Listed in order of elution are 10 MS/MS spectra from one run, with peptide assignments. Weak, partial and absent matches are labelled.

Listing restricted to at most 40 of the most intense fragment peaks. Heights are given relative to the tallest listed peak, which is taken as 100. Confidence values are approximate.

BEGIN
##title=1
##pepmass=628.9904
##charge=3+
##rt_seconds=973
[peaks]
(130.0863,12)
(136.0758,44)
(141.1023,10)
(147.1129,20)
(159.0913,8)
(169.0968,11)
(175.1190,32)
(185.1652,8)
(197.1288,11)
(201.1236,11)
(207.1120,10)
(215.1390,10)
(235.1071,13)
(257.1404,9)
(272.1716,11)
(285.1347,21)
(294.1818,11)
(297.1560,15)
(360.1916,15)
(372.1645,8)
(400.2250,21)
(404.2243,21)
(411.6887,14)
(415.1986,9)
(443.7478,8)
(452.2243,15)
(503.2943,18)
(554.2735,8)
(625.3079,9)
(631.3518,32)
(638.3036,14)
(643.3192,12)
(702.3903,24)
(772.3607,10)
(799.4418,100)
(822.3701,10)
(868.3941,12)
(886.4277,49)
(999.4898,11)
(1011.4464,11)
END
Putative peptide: HFSVTAEGGLSPAQVTGAR
Chance of being right: 99%
Calculated monoisotopic mass: 1883.9490 Da
Bond coverage: 12 of 18
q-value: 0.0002
Order not fixed by the main ion series: H1-F2, V4-A6, G9-L10, T16-A18
Fragment ions:
mz,ion
799.4418,y8
631.3518,y6
175.1190,y1
702.3903,y7
400.2250,y8^2+
404.2243,y4
285.1347,b2
503.2943,y5
297.1560,int. PAQ
235.1071,int. FS
643.3192,b6
868.3941,b9-H2O
999.4898,b10
169.0968,int. PA
201.1236,int. VT
772.3607,b7
141.1023,int. PA-CO
207.1120,int. FS-CO
625.3079,b6-H2O
257.1404,a2
415.1986,b8^2+
372.1645,b3
554.2735,b5-H2O

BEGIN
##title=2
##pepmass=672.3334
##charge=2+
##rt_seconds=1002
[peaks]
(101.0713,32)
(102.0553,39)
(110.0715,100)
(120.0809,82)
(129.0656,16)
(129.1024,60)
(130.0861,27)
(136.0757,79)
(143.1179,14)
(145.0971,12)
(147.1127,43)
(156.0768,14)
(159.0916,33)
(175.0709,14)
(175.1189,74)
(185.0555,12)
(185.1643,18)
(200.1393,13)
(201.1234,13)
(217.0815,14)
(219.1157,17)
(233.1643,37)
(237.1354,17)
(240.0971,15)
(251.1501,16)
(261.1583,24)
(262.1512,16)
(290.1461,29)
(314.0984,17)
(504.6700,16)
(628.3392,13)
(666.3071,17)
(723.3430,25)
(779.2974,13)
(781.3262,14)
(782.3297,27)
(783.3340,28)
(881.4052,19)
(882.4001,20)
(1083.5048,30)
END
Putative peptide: LFSSSVSEGFQR
Chance of being right: 90%
Calculated monoisotopic mass: 1342.6517 Da
Bond coverage: 3 of 11
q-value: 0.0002
Order not fixed by the main ion series: L1-F2, S3-V6, S7-Q11
Fragment ions:
mz,ion
120.0809,imm. F
175.1189,y1
102.0553,imm. E
233.1643,a2
101.0713,imm. Q
1083.5048,y10
723.3430,y6
261.1583,b2

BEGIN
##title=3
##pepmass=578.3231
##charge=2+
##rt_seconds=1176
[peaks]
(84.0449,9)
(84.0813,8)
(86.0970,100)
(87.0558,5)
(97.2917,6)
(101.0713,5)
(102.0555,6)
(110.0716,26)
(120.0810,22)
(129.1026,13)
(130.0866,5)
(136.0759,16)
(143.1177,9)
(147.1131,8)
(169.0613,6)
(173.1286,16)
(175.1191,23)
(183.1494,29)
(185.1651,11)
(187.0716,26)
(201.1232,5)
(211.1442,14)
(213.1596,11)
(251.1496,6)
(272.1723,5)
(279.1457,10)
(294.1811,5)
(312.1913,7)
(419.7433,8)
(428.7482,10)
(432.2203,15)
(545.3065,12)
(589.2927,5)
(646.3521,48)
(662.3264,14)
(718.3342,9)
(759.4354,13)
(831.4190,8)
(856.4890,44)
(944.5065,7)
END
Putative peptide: EGLPLTIAADR
Chance of being right: 99%
Calculated monoisotopic mass: 1154.6295 Da
Bond coverage: 7 of 10
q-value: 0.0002
Order not fixed by the main ion series: E1-G2, A8-D10
Fragment ions:
mz,ion
86.0970,imm. L/I
646.3521,y6
856.4890,y8
183.1494,int. LP-CO
187.0716,b2
175.1191,y1
432.2203,y4
211.1442,int. LP
759.4354,y7
545.3065,y5
428.7482,y8^2+
84.0449,imm. E-H2O
419.7433,y8-H2O^2+
312.1913,int. PLT
102.0555,a1
169.0613,b2-H2O
294.1811,int. PLT-H2O

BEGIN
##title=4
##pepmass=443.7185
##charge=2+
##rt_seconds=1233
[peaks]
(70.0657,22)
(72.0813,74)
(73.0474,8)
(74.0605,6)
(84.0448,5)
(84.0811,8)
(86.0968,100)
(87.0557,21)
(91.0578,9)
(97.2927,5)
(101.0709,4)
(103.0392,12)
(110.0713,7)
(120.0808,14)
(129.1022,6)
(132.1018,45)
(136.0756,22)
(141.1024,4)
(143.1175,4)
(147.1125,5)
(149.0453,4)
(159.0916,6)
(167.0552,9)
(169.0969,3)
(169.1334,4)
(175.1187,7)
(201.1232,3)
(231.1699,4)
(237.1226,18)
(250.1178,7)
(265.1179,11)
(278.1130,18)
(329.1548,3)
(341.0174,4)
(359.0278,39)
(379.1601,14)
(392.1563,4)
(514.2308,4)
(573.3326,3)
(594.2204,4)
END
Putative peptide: YNYTTPK
Chance of being right: 75%
Other contenders: none of these - 25%
Fragment ions:
mz,ion
70.0657,imm. P
136.0756,imm. Y
87.0557,imm. N
278.1130,b2
84.0811,imm. K-NH3
250.1178,a2
129.1022,y1-H2O
74.0605,imm. T
147.1125,y1

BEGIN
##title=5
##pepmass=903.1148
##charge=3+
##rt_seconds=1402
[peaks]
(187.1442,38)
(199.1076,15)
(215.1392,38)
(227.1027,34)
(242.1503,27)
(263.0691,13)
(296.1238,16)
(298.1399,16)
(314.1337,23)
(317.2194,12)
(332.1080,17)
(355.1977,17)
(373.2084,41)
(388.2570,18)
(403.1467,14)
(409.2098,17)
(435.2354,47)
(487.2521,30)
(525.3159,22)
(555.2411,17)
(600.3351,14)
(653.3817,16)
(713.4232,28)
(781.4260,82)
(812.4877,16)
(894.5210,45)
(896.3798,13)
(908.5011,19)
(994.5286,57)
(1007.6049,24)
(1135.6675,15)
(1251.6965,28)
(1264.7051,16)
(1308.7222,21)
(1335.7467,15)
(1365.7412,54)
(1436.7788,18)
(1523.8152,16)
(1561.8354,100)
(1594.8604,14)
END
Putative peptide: AVASEDM[+15.9949]PESLPEAEQLLQQHAGIK
Chance of being right: 99%
Calculated monoisotopic mass: 2706.3171 Da
Bond coverage: 13 of 24
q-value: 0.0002
Order not fixed by the main ion series: A1-A3, S4-M7, P8-L11, P12-E13, G23-K25
Fragment ions:
mz,ion
1561.8354,y14
781.4260,y7
994.5286,y18^2+
894.5210,y8
227.1027,int. PE
242.1503,b3
1007.6049,y9
314.1337,int. PES
525.3159,y5
388.2570,y4
555.2411,b6-H2O
332.1080,int. SED
296.1238,int. PES-H2O
1264.7051,y11
653.3817,y6
298.1399,int. PEA
1135.6675,y10
1335.7467,y12
199.1076,int. PE-CO
403.1467,int. ASED
263.0691,int. DM[+15.9949]
317.2194,y3

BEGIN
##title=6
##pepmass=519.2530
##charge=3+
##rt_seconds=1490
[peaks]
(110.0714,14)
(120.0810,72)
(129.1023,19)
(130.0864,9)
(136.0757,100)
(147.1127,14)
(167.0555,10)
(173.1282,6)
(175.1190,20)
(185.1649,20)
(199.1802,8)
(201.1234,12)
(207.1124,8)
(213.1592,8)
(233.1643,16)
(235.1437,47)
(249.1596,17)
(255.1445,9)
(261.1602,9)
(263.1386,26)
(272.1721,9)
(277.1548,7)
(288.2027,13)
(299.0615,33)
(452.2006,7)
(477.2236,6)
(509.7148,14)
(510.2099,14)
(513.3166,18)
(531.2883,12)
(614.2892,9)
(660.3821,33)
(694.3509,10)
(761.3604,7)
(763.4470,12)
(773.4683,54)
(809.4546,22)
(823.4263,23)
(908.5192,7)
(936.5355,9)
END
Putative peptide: no confident match

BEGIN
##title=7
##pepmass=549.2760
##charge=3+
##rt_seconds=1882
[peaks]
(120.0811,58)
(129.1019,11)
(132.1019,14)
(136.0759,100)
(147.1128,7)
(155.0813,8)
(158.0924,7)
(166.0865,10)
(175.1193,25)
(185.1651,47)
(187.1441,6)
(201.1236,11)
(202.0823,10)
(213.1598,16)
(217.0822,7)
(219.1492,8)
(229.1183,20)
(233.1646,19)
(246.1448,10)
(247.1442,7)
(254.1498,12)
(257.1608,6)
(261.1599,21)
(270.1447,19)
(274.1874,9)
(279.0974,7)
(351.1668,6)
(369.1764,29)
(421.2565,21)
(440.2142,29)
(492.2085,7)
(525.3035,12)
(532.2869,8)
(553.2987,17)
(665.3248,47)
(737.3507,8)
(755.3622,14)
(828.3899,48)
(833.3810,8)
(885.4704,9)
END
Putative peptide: IFVEESIYDEFVR
Chance of being right: 99%
Calculated monoisotopic mass: 1644.8035 Da
Bond coverage: 6 of 12
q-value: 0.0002
Order not fixed by the main ion series: I1-F2, V3-I7, D9-E10
Fragment ions:
mz,ion
136.0759,imm. Y
120.0811,imm. F
828.3899,y6
665.3248,y5
175.1193,y1
261.1599,b2
421.2565,y3
229.1183,int. VE
233.1646,a2
201.1236,int. SI
274.1874,y2
532.2869,y4-H2O
219.1492,int. FV-CO
247.1442,int. FV
279.0974,int. YD
217.0822,int. ES
158.0924,y1-NH3
257.1608,y2-NH3

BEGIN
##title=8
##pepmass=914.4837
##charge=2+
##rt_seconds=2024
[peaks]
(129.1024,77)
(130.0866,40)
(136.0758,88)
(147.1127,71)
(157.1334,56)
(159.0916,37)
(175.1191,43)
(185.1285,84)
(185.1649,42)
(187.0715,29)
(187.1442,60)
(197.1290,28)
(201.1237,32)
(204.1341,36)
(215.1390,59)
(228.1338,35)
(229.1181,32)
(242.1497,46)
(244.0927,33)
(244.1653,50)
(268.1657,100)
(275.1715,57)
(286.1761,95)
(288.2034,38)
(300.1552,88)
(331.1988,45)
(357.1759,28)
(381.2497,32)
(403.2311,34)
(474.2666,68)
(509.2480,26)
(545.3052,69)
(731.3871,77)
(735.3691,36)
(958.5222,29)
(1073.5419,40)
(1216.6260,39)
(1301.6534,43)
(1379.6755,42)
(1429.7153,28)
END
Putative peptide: ALTLQDLDNIWAAQAGK
Chance of being right: 99%
Calculated monoisotopic mass: 1826.9527 Da
Bond coverage: 13 of 16
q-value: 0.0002
Order not fixed by the main ion series: A1-L2, D6-L7, N9-I10
Fragment ions:
mz,ion
268.1657,b3-H2O
286.1761,b3
185.1285,b2
731.3871,y7
129.1024,y1-H2O
147.1127,y1
545.3052,y6
474.2666,y5
187.1442,int. LT-CO
215.1390,int. LT
275.1715,y3
157.1334,a2
242.1497,int. LQ
1301.6534,y12
1073.5419,y10
130.0866,y1-NH3
159.0916,imm. W
204.1341,y2
228.1338,int. NI
403.2311,y4
244.0927,int. QD
201.1237,int. DL-CO
229.1181,int. DL
381.2497,b4-H2O
958.5222,y9
1429.7153,y13
197.1290,int. LT-H2O
357.1759,int. LQD

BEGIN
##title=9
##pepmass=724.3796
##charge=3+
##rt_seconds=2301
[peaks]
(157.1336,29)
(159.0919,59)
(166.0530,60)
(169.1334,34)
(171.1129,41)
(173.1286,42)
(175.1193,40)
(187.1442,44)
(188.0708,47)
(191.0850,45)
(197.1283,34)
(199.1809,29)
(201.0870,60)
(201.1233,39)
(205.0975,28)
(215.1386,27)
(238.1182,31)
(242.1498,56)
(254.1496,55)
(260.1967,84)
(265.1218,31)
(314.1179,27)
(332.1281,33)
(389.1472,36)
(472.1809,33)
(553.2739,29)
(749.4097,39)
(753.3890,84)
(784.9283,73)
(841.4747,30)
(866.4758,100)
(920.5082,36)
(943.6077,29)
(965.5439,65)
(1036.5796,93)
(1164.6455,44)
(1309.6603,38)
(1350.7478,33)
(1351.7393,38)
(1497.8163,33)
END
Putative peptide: [+42.0106]-ASMGTLAFDEYGRPFLIIK
Chance of being right: 99%
Calculated monoisotopic mass: 2170.1133 Da
Bond coverage: 10 of 18
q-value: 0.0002
Order not fixed by the main ion series: A1-S2, D9-Y11, G12-L16, I18-K19
Fragment ions:
mz,ion
260.1967,y2
784.9283,y13^2+
201.0870,b2
187.1442,y3^2+
749.4097,y12^2+
389.1472,b4
920.5082,y16^2+
1497.8163,y12
1350.7478,y11
332.1281,b3
472.1809,b5-H2O
841.4747,y14^2+
943.6077,y8
314.1179,b3-H2O

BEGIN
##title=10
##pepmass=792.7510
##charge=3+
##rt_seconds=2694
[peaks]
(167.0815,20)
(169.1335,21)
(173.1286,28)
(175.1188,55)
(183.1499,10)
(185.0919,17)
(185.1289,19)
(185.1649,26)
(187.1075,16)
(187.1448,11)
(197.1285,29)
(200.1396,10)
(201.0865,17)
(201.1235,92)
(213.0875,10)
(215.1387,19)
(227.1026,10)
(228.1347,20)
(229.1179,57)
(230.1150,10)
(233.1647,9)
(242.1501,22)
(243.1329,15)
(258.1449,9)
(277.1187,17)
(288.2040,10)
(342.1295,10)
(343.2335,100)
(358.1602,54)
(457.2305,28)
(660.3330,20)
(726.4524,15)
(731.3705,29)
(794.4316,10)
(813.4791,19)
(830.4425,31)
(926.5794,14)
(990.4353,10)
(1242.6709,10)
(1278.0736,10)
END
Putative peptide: DIEVLEGM[+15.9949]SLFAELSGNLVPVK
Chance of being right: 90%
Calculated monoisotopic mass: 2375.2294 Da
Bond coverage: 8 of 21
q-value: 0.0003
Order not fixed by the main ion series: D1-I2, L5-S9, L10-E13, G16-V19, P20-K22
Fragment ions:
mz,ion
343.2335,y3
201.1235,a2
229.1179,b2
358.1602,b3
830.4425,y16-H2O^2+
197.1285,int. VP
457.2305,b4
169.1335,int. VP-CO
228.1347,int. NL
813.4791,y8
215.1387,int. IE-CO
201.0865,int. AE
726.4524,y7
243.1329,int. IE
926.5794,y9
200.1396,int. NL-CO
990.4353,b9
258.1449,int. LSG

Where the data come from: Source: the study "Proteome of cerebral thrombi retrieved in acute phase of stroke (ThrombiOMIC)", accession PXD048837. Taxon: Homo sapiens. Recorded for this sample: material: cerebral thrombus; clinical group: acute ischemic stroke with large vessel occlusion; treatment: mechanical thrombectomy; extract: gel portion 130-40 kDa, in-gel tryptic digest. Enzymatic digestion was performed using trypsin. Acquisition: HCD on Q Exactive.